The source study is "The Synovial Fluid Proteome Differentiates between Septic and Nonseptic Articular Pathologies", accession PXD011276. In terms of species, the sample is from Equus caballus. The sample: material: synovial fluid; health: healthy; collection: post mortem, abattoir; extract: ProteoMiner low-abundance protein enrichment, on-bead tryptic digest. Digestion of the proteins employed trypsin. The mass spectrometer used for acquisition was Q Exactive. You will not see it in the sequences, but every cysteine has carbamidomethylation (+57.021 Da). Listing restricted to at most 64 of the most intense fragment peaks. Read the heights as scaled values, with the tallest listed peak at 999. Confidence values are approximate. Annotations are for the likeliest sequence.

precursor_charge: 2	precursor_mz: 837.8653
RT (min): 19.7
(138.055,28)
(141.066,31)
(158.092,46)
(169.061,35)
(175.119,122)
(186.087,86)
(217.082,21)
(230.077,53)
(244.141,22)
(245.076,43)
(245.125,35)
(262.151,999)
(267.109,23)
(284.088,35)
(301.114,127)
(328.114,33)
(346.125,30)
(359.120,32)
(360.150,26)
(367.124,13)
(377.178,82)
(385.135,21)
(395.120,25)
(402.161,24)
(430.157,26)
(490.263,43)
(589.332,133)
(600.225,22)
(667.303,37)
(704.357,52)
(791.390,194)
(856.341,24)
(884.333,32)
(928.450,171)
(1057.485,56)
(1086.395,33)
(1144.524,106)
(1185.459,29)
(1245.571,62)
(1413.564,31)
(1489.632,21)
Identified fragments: 175.119 -> y1, 262.151 -> y2, 377.178 -> y3, 490.263 -> y4, 589.332 -> y5, 704.357 -> y6, 791.390 -> y7, 928.450 -> y8, 1057.485 -> y9, 1144.524 -> y10, 1245.571 -> y11, 1489.632 -> y13, 186.087 -> b2, 301.114 -> b3, 430.157 -> b4, 884.333 -> b8, 1086.395 -> b10, 1185.459 -> b11, 244.141 -> y2-H2O, 245.125 -> y2-NH3, 360.150 -> y3-NH3, 169.061 -> b2-NH3, 284.088 -> b3-NH3, 600.225 -> b6-H2O, 158.092 -> a2, 402.161 -> a4, 856.341 -> a8, 217.082 -> int. SE, 230.077 -> int. ND, 245.076 -> int. DE, 267.109 -> int. EH, 328.114 -> int. DET-H2O, 346.125 -> int. DET, 359.120 -> int. NDE
ID: ANDETSEHSDVIDSR
Assignment confidence: very high
PTMs: none
Molecular formula: C65H103N21O31
Precursor mass error: +1.9 ppm
Matched intensity: 94%
Cleavages seen: 13 of 14
Source protein: Secreted phosphoprotein 1 (SPP1, F7AYC1)
Taxon: Equus caballus
Observed mass: 1673.716 Da
Residues the ladder does not order: A1-N2